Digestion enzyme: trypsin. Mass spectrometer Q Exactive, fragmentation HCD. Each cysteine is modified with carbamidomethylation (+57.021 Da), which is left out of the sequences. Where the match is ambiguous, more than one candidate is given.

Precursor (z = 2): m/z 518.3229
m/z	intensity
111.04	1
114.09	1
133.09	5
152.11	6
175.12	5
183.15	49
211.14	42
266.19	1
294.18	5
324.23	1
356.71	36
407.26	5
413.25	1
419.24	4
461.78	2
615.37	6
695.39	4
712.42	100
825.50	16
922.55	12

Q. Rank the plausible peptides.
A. LPIPK(cr)LMR
Probability: 0.99

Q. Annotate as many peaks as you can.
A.
- 175.12: y1 +R
- 419.24: y3 +LM
- 615.37: y4 +K(cr)
- 712.42: y5 +P
- 356.71: y5²⁺
- 825.50: y6 +I
- 413.25: y6²⁺
- 922.55: y7 +P
- 461.78: y7²⁺
- 211.14: b2 +LP
- 324.23: b3 +I
- 695.39: y5-NH3
- 183.15: a2
- 266.19: int(PK(cr)-CO)
- 294.18: int(PK(cr))
- 407.26: int(IPK(cr))